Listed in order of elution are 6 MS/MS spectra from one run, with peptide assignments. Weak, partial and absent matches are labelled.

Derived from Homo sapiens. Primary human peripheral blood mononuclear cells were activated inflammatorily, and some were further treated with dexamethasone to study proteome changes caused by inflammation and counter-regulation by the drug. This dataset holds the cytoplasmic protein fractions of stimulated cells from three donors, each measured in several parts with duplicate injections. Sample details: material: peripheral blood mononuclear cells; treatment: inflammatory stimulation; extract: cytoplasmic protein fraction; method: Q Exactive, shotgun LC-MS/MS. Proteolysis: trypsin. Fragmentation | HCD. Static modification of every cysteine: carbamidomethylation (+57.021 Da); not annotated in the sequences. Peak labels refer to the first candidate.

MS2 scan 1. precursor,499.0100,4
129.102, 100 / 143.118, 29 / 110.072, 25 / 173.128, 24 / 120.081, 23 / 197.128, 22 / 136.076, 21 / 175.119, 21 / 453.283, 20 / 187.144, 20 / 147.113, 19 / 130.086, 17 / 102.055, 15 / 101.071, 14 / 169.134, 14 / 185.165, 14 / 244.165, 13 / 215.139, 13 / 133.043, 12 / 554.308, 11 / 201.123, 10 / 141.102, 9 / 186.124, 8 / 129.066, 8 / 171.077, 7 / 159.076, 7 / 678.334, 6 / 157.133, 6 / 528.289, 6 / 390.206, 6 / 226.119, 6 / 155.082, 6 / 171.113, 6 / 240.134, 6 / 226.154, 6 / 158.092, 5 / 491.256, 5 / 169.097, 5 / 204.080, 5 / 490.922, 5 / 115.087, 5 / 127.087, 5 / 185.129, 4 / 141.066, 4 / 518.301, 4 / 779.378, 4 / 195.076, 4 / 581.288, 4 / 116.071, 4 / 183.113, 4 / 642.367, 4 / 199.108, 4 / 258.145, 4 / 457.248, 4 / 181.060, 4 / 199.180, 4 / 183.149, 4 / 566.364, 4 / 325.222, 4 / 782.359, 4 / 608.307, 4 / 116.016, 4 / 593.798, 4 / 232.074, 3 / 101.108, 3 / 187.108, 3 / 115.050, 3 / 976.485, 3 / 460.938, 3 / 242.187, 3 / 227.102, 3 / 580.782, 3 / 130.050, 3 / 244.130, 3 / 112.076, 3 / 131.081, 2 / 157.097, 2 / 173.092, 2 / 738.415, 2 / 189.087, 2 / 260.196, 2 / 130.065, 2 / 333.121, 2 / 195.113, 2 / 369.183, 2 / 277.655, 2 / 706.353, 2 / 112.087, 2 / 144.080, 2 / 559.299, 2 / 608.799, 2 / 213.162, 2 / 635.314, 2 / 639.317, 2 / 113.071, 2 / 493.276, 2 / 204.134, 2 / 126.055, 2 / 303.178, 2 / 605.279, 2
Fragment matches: 175.119 is y1 +R, 303.178 is y2 +Q, 390.206 is y3 +S, 518.301 is y4 +K, 678.334 is y5 +C, 779.378 is y6 +T, 605.279 is y10++, 213.162 is b2 +VL, 158.092 is y1-NH3, 782.359 is y13-NH3++, 185.165 is a2, 101.071 is imm(Q), 101.108 is imm(K), 112.087 is imm(R-NH3), 133.043 is imm(C(cam))
Top hit: VLSLQDKSDDLTCKSQR (0.90)
Elemental formula: C81H141N25O31S

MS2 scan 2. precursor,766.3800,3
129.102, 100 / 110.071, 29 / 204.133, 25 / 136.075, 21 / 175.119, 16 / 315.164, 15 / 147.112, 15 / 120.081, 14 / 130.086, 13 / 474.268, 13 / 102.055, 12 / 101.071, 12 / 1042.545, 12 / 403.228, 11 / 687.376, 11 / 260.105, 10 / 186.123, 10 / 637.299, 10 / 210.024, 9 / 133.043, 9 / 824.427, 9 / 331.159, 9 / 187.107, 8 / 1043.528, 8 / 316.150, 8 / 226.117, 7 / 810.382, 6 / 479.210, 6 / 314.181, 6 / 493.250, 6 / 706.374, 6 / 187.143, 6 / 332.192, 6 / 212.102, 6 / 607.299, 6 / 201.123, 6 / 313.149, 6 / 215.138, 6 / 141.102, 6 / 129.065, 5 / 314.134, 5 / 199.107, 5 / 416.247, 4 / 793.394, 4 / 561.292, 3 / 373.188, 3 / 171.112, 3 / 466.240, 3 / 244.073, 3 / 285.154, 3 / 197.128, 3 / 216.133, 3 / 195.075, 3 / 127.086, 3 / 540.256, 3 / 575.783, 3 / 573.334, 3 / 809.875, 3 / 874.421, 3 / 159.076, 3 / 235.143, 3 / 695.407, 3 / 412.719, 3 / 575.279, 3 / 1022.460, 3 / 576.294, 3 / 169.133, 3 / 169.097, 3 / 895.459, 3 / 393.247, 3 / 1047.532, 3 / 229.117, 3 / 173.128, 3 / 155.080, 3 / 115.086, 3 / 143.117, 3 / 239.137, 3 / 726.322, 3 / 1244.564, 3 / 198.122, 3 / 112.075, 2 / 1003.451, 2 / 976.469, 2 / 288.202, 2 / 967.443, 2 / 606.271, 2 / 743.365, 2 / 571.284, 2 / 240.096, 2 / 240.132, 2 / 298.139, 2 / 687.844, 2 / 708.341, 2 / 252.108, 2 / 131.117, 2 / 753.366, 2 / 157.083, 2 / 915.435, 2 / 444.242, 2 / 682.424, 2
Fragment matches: 147.112 is y1 +K, 204.133 is y2 +G, 332.192 is y3 +Q, 403.228 is y4 +A, 474.268 is y5 +A, 573.334 is y6 +V, 687.376 is y7 +N, 824.427 is y8 +H, 412.719 is y8++, 171.112 is b1 +[Acetyl]-K, 129.102 is y1-H2O, 130.086 is y1-NH3, 186.123 is y2-H2O, 187.107 is y2-NH3, 314.181 is y3-H2O, 315.164 is y3-NH3, 240.132 is b2-H2O, 143.117 is a1, 285.154 is internal NVA, 298.139 is internal SDI-H2O, 316.150 is internal SDI, 479.210 is internal SDIY, 101.071 is imm(Q), 110.071 is imm(H), 133.043 is imm(C(cam)), 136.075 is imm(Y)
Top hit: [Acetyl]-KSDIYVCMISYAHNVAAQGK (0.90)
Elemental formula: C100H157N27O31S2

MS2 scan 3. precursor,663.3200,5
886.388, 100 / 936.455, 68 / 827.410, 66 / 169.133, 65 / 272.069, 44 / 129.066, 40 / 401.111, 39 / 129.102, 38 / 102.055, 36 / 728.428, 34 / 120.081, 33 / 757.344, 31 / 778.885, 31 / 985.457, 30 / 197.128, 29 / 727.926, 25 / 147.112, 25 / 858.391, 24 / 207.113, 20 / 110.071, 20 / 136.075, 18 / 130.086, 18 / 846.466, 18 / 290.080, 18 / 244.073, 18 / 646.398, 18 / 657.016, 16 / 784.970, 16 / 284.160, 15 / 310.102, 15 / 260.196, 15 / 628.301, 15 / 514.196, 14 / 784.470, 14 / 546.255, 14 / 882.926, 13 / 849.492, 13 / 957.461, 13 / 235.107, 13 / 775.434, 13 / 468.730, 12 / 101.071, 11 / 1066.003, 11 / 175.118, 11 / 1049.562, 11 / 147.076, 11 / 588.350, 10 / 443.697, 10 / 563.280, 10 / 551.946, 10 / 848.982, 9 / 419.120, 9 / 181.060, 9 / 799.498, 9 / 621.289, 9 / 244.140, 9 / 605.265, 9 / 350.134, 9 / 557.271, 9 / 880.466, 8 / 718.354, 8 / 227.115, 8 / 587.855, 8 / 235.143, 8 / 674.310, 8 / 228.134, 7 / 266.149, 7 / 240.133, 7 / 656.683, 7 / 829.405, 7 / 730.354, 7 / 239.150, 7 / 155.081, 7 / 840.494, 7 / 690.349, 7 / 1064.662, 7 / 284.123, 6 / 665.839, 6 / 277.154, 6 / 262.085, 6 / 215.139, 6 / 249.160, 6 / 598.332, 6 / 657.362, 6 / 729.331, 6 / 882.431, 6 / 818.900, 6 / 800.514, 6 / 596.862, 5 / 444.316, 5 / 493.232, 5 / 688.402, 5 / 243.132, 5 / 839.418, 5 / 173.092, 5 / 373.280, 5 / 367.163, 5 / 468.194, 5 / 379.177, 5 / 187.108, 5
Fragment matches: 175.118 is y1 +R, 839.418 is y6, 1049.562 is y8 +LP, 665.839 is y11++ +GSH, 730.354 is y12++ +E, 778.885 is y13++ +P, 827.410 is y14++ +P, 551.946 is y14+++, 1066.003 is y18++, 244.140 is b2 +SR, 557.271 is b5 +PSE, 628.301 is b6 +A, 757.344 is b7 +E, 379.177 is b7++, 886.388 is b8 +E, 443.697 is b8++, 985.457 is b9 +V, 493.232 is b9++, 818.900 is y14-NH3++, 882.431 is y15-H2O++, 882.926 is y15-NH3++, 227.115 is b2-NH3, 858.391 is a8, 957.461 is a9, 266.149 is internal PVS-H2O, 284.123 is internal PEG, 284.160 is internal PVS, 350.134 is internal SFD, 546.255 is internal PVSFD, 605.265 is internal PPEGSH, 674.310 is internal PVSFDQ, 101.071 is imm(Q), 102.055 is imm(E), 110.071 is imm(H), 120.081 is imm(F), 136.075 is imm(Y)
Top hit: SRPSEAEEVPVSFDQPPEGSHLPCYNKVR with an M+1 precursor (0.90)
Elemental formula: C143H219N41O48S

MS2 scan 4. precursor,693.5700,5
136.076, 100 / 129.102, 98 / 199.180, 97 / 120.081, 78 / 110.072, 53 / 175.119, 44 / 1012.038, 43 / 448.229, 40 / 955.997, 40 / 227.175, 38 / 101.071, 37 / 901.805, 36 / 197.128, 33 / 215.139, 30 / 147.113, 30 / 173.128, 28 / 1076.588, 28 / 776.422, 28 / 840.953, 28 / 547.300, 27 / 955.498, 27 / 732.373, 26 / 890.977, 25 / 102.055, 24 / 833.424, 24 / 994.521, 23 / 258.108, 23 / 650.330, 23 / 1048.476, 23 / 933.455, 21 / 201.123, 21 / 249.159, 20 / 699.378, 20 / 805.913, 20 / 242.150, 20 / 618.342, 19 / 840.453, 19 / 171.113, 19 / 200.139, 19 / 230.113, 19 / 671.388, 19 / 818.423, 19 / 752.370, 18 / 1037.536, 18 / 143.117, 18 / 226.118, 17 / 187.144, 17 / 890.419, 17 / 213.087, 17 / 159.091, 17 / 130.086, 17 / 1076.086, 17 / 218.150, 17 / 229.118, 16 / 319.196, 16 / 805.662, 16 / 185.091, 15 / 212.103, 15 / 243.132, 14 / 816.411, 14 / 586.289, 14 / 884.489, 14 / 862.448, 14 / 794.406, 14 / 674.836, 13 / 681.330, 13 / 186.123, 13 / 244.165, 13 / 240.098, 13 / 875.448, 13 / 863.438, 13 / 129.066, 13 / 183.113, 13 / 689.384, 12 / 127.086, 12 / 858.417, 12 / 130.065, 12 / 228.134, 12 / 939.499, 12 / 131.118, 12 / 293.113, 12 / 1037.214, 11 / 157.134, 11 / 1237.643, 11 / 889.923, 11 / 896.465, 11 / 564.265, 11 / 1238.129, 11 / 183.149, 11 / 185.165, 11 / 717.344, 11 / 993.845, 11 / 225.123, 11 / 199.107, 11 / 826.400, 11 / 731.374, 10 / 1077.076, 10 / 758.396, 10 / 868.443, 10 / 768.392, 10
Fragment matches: 175.119 is y1 +R, 448.229 is y3 +SW, 547.300 is y4 +V, 618.342 is y5 +A, 732.373 is y6 +N, 833.424 is y7 +T, 776.422 is y14++, 840.453 is y16++ +GA, 890.977 is y17++ +T, 955.498 is y18++ +E, 1012.038 is y19++ +L, 1076.086 is y20++ +K, 1237.643 is y23++ +EGH, 901.805 is y25+++ +TQ, 939.499 is y26+++ +I, 993.845 is y27+++ +Y, 227.175 is b2 +IL, 199.180 is a2, 212.103 is internal TGA-H2O, 226.118 is internal GAP, 230.113 is internal TGA, 101.071 is imm(Q), 102.055 is imm(E), 110.072 is imm(H), 136.076 is imm(Y), 159.091 is imm(W), 840.953 is y16++ isotope, 955.997 is y18++ isotope, 1076.588 is y20++ isotope
Top hit: ILQEYITQEGHKLETGAPRPPATVTNAVSWR with an M+1 precursor (0.90)
Elemental formula: C154H244N44O47

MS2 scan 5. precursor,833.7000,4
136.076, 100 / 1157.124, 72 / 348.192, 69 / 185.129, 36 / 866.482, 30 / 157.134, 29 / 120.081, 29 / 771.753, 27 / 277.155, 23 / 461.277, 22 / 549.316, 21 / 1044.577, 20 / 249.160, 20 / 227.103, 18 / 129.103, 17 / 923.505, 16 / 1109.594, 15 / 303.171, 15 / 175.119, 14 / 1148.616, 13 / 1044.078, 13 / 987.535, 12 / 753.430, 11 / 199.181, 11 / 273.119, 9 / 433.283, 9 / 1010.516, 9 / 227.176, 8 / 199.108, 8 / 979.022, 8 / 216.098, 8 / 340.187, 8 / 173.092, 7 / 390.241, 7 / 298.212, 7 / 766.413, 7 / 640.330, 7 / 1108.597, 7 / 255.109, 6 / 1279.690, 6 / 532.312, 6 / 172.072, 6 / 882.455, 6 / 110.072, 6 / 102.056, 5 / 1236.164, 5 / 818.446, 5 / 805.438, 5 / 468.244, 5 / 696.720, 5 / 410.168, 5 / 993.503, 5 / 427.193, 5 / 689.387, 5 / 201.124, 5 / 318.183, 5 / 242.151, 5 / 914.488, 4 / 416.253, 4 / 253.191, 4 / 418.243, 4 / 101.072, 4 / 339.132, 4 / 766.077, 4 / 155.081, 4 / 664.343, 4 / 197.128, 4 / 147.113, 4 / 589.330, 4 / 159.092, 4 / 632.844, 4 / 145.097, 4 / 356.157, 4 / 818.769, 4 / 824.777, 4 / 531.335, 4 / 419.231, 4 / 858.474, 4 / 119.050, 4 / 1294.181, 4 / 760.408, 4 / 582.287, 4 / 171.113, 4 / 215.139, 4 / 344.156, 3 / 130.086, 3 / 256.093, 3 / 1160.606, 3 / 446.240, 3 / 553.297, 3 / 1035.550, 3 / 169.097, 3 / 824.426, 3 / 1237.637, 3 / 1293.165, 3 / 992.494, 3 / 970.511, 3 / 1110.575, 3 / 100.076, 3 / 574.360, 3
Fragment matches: 175.119 is y1 +R, 549.316 is y4 +FLN, 664.343 is y5 +D, 589.330 is y9++, 632.844 is y10++ +S, 689.387 is y11++ +L, 753.430 is y12++ +K, 866.482 is y14++ +PE, 923.505 is y15++ +N, 987.535 is y16++ +Q, 1044.078 is y17++ +L, 1108.597 is y18++ +E, 1157.124 is y19++ +P, 771.753 is y19+++, 805.438 is y20+++ +T, 1236.164 is y21++ +G, 185.129 is b2 +AL, 348.192 is b3 +Y, 461.277 is b4 +L, 574.360 is b5 +I, 979.022 is y16-NH3++, 1148.616 is y19-NH3++, 157.134 is a2, 433.283 is a4, 145.097 is internal AT-CO, 155.081 is internal AT-H2O, 171.113 is internal TP-CO, 173.092 is internal AT, 199.108 is internal TP, 199.181 is internal LI-CO, 201.124 is internal LS, 227.103 is internal PE, 227.176 is internal LI, 242.151 is internal LQ, 249.160 is internal LY-CO, 277.155 is internal LY, 298.212 is internal LIA, 340.187 is internal PEL, 390.241 is internal LYL, 468.244 is internal PELQ, 582.287 is internal PELQN, 101.072 is imm(Q), 102.056 is imm(E), 120.081 is imm(F), 136.076 is imm(Y), 1044.577 is y17++ isotope
Top hit: ALYLIATN[Deamidated]GTPELQNPEKLSPIFRDFLNR (0.70) or ALYLIATNGTPELQNPEKLSPIFRDFLNR with an M+1 precursor (0.25)

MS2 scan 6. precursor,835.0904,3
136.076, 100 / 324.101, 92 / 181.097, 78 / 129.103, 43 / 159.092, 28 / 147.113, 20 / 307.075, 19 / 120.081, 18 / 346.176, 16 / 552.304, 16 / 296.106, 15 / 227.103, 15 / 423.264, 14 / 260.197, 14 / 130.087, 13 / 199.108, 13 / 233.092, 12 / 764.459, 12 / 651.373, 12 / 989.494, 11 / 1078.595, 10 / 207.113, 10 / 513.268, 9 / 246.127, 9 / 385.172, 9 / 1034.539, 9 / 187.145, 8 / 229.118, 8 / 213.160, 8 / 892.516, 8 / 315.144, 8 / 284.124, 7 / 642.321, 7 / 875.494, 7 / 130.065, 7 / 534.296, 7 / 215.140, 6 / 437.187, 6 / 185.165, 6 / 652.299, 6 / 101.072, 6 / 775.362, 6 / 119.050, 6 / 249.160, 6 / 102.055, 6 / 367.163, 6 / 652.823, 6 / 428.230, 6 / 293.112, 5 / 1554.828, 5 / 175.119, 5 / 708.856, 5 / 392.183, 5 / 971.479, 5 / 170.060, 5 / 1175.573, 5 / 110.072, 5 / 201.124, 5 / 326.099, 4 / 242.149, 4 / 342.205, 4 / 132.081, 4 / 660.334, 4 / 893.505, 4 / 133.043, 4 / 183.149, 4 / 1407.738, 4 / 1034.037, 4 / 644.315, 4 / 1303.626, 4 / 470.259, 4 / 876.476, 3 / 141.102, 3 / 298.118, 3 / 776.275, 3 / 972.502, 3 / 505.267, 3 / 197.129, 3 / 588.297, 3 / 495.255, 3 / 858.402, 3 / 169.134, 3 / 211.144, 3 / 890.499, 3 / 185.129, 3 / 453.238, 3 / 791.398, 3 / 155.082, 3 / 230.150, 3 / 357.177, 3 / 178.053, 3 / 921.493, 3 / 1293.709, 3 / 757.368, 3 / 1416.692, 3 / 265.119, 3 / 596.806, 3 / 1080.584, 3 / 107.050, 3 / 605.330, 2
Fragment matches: 147.113 is y1 +K, 260.197 is y2 +L, 423.264 is y3 +Y, 552.304 is y4 +E, 651.373 is y5 +V, 764.459 is y6 +L, 892.516 is y7 +Q, 1078.595 is y8 +W, 1554.828 is y12, 1034.037 is y17++, 324.101 is b2 +YC, 437.187 is b3 +I, 129.103 is y1-H2O, 130.087 is y1-NH3, 534.296 is y4-H2O, 875.494 is y7-NH3, 296.106 is a2, 183.149 is internal IP-CO, 185.165 is internal LV-CO, 187.145 is internal TL-CO, 197.129 is internal TL-H2O, 199.108 is internal PE-CO, 201.124 is internal VE-CO, 211.144 is internal IP, 213.160 is internal LV, 215.140 is internal TL, 227.103 is internal PE, 229.118 is internal VE, 230.150 is internal TK, 242.149 is internal QL, 265.119 is internal EY-CO, 284.124 is internal PEG, 293.112 is internal EY, 315.144 is internal WQ, 342.205 is internal LVE, 385.172 is internal PEGT, 392.183 is internal VEY, 428.230 is internal LWQ, 470.259 is internal QLVE, 505.267 is internal LVEY, 513.268 is internal PEGTK, 660.334 is internal PEGTKF, 101.072 is imm(Q), 102.055 is imm(E), 120.081 is imm(F), 133.043 is imm(C(cam)), 136.076 is imm(Y), 159.092 is imm(W), 1034.539 is y17++ isotope
Top hit: YCIPEGTKFDTLWQLVEYLK (0.99)
Elemental formula: C118H175N25O33S